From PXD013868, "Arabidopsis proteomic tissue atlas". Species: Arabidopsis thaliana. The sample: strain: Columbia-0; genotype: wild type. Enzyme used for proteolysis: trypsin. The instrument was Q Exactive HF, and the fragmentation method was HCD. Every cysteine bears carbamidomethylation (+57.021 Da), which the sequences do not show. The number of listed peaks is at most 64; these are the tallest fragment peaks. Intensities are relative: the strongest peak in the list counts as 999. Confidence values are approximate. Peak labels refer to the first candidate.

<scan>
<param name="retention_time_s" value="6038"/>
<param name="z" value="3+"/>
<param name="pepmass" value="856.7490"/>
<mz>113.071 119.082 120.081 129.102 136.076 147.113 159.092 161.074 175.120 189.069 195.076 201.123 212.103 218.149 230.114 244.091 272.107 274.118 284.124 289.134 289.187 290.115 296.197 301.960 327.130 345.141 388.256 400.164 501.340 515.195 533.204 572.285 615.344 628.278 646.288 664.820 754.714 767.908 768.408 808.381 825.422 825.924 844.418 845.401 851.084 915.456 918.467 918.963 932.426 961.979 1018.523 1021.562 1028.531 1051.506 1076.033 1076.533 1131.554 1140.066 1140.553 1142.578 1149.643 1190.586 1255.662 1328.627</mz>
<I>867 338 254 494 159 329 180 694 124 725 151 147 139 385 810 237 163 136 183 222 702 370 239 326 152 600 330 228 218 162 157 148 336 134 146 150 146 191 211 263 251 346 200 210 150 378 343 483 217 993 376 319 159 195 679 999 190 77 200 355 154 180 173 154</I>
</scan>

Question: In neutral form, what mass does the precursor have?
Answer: 2567.225 Da, where the mass equals 3 times (m/z − 1.00728).

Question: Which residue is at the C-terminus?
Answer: That is lysine (K).

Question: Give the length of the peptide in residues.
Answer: 23 residues in total.

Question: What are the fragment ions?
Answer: y1 (147.113); y2 (218.149); y3 (289.187); y4 (388.256); y5 (501.340); y9 (1021.562); y10 (1149.643); y14^2 (767.908); y15^2 (825.422); y16^2 (918.467); y17^2 (961.979); y18^2 (1018.523); y19^2 (1076.033); y20^2 (1140.066); y21^2 (1190.586); b2 (189.069); b3 (290.115); b5 (533.204); b6 (646.288); y1-18 (129.102); y2-17 (201.123); y20-17^2 (1131.554); b3-18 (272.107); b4-18 (400.164); b5-18 (515.195); b6-18 (628.278); a2 (161.074); internal TQ-18 (212.103); internal TQ (230.114); internal QD (244.091); internal SW (274.118); internal TQD-18 (327.130); internal TQD (345.141); imm(Y) (136.076); imm(W) (159.092); y14^2+i (768.408); y15^2+i (825.924); y16^2+i (918.963); y19^2+i (1076.533)

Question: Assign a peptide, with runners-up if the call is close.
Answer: GMTQDLSWDNAAEKYEEVLVAAK (confident)

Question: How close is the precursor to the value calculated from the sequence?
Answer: Theory gives m/z 856.7477; the error is then +1.5 ppm.

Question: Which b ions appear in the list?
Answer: b2, b3, b5 and b6.

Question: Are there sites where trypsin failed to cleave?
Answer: 1 found, after K14.

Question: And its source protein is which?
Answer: Starch synthase 2, chloroplastic/amyloplastic (SS2, Q9MAC8), residues 767 to 789; the same sequence is also encoded elsewhere (other genes: 2).